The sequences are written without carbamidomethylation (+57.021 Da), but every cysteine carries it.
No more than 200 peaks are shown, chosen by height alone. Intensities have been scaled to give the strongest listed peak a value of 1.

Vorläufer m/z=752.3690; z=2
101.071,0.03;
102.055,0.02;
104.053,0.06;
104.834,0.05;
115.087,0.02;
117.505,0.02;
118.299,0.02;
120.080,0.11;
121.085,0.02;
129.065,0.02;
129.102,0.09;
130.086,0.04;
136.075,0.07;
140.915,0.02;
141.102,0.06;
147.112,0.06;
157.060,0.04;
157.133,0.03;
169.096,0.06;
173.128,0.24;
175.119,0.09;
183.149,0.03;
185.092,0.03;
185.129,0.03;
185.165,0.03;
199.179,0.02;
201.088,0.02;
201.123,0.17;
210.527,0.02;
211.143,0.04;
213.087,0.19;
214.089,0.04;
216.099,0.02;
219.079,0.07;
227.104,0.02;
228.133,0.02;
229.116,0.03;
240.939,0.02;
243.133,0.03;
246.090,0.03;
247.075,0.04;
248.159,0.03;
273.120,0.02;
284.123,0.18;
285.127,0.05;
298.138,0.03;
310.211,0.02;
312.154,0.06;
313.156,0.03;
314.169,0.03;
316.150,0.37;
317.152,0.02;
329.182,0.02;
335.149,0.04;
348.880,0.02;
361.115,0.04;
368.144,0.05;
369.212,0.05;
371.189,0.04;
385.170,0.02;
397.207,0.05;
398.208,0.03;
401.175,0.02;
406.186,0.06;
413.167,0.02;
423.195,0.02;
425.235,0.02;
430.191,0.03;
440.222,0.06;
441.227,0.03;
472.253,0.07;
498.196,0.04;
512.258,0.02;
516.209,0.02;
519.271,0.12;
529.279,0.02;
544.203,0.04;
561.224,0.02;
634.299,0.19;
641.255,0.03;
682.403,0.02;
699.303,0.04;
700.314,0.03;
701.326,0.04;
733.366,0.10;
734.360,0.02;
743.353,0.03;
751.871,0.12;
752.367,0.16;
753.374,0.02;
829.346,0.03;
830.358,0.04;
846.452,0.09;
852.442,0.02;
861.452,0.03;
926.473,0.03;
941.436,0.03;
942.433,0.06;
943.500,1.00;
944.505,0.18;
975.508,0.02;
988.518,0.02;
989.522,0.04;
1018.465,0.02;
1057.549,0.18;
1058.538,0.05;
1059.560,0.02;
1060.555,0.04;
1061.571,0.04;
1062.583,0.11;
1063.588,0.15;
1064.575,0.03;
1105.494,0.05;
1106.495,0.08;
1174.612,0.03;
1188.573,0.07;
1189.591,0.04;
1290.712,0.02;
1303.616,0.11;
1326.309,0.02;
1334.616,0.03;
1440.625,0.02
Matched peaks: y_1 +R (175.119); y_2 +C (335.149); y_3 +A (406.186); y_4 +L (519.271); y_5 +D (634.299); y_6 +V (733.366); y_7 +L (846.452); y_8 +P (943.500); y_8++ (472.253); y_9 +N (1057.549); y_9++ (529.279); y_10 +M (1188.573); y_11 +D (1303.616); b_2 +SL (201.123); b_3 +D (316.150); b_5 +MN (561.224); y_8-NH3 (926.473); b_3-H2O (298.138); b_5-NH3 (544.203); b_6-NH3 (641.255); a_2 (173.128); parent-H2O++ (743.353); parent++ (752.367); LA-CO internal (157.133); PL-CO internal (183.149); LA internal (185.129); PL internal (211.143); DM-CO internal (219.079); LD internal (229.116); MN internal (246.090); DM internal (247.075); PLV internal (310.211); DMN internal (361.115); immonium M (104.053); b_3 isotope (317.152); y_8 isotope (944.505)
Proposed peptide: SLDMNPLVDLACR (almost certain)
PTMs: only the fixed ones
Precursor error: +0.9 ppm
Matched intensity: 53%
Bond coverage: 11 of 12
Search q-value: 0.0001
Residues whose order the peaks leave open: S1-L2

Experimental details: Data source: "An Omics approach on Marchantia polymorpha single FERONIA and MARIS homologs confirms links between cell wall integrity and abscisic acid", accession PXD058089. The analysed material came from Marchantia polymorpha. Experimental condition: run type: fraction series; material: thallus with rhizoids; pooled conditions: Tak-1, Tak-2, Mpfer-1, Mpmri-1; extract: strong cation exchange fractionation; fraction: SCX fraction 6. Digest: trypsin. The instrument was Q Exactive Plus, and the fragmentation method was HCD.